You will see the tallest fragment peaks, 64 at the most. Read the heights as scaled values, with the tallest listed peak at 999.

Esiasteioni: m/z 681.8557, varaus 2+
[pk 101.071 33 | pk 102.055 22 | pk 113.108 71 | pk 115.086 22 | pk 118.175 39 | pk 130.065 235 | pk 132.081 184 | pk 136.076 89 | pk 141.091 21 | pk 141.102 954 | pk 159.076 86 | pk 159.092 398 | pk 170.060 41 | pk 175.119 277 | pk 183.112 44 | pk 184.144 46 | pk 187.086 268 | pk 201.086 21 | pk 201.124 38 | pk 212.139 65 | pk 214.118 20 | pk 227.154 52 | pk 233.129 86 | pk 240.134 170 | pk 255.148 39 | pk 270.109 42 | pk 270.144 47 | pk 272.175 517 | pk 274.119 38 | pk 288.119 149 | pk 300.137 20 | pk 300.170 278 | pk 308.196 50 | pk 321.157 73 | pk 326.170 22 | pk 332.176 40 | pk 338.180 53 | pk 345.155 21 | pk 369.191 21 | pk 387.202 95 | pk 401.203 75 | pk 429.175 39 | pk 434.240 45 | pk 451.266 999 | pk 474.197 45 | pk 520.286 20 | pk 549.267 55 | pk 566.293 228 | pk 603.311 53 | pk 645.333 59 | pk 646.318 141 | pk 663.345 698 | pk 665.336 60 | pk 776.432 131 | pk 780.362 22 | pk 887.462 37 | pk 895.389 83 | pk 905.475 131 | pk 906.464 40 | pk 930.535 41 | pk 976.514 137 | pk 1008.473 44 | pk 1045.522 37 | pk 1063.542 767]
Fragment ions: E immonium at 102.055; Y immonium at 136.076; SA internal at 159.076; W immonium at 159.092; y1 at 175.119; AE internal at 201.086; SAE-H2O internal at 270.109; a2 at 272.175; WS internal at 274.119; SAE internal at 288.119; b2 at 300.170; y2-NH3 at 321.157; IPN(deam) internal at 326.170; y5²⁺ at 332.176; y2 at 338.180; WSA internal at 345.155; b3-H2O at 369.191; b3 at 387.202; SAEI internal at 401.203; y3-NH3 at 434.240; y3 at 451.266; WSAE internal at 474.197; y4-NH3 at 549.267; y4 at 566.293; y5-NH3 at 646.318; y5 at 663.345; y6 at 776.432; y7-H2O at 887.462; y7 at 905.475; y8 at 976.514; y9-H2O at 1045.522; y9 at 1063.542
Suggested sequence: LWSAEIPN(deam)IYR [0.50]; or LWSAEIPN(deam)LYR [0.50]
The I/L forms fit the peaks equally well.

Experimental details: Proteins were proteolysed with trypsin. The experiment used HCD for fragmentation.